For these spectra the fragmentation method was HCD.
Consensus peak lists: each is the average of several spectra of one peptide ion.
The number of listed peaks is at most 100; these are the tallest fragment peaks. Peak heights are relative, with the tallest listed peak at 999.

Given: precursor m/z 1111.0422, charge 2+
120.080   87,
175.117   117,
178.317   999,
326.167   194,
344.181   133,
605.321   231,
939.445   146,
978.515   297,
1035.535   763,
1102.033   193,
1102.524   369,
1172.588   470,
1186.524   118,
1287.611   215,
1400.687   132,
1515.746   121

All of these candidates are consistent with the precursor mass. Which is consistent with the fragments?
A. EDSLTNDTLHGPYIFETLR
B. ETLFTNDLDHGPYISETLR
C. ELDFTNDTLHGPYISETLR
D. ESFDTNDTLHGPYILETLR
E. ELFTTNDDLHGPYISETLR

B, peptide ETLFTNDLDHGPYISETLR. b and y ions matched: 1 for A, 11 for B, 6 for C, 1 for D and 8 for E.

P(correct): 0.99
Fragment annotation: y9 at 1035.535, y10 at 1172.588, parent-NH3 2+ at 1102.524, y8 at 978.515, y5 at 605.321, y11 at 1287.611, b3-H2O at 326.167, parent-H2O 2+ at 1102.033, y16 2+ at 939.445, b3 at 344.181, y12 at 1400.687, y13 at 1515.746, b10 at 1186.524, y1 at 175.117, F immonium at 120.080